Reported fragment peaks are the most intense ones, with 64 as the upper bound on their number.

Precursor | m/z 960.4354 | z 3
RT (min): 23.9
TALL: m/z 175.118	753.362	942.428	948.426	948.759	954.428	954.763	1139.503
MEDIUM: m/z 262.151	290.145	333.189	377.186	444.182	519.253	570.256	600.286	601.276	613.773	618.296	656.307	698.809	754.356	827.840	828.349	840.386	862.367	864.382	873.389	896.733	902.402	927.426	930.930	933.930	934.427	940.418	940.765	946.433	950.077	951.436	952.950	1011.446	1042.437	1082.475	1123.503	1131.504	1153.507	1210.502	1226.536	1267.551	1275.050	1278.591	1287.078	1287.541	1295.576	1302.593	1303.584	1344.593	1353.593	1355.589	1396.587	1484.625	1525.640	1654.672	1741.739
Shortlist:
1. GRC[Carbamidomethyl]EAVTADSRPHSPQYPHDGRDDR, probability 60%
Measured neutral mass: 2878.284 Da
Ions assigned: 175.118 = y1+, 290.145 = y2+, 618.296 = y5+, 1355.589 = y11+, 1131.504 = b20++, 1295.576 = b23++, 600.286 = y5-H2O+, 951.436 = y16-H2O++, 948.426 = b17-NH3++, 1287.078 = b23-NH3++, 1344.593 = b24-NH3++, 954.428 = precursor-H2O+++, 954.763 = precursor-NH3+++, 444.182 = int(DGRD)
Another precursor seems to contribute: SPEGPREEEAAGGEEESPDSSPHGEASR (3+), giving 262.151 = y2+, 333.189 = y3+, 519.253 = y5+, 656.307 = y6+, 753.362 = y7+, 927.426 = y9+, 1082.475 = b10+, 1139.503 = y11+, 1153.507 = b11+, 1226.536 = y12+, 1267.551 = b13+, 1396.587 = b14+, 1484.625 = y14+, 1525.640 = b15+, 1654.672 = b16+

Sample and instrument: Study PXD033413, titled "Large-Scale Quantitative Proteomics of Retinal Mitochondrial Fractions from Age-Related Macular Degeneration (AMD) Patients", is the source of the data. The sample comes from Homo sapiens. Recorded for this sample: material: retinal pigment epithelium, organelle-enriched fraction; clinical group: early AMD (Minnesota Grading System stage 2). Enzyme: trypsin. Instrument used: Orbitrap Fusion Lumos.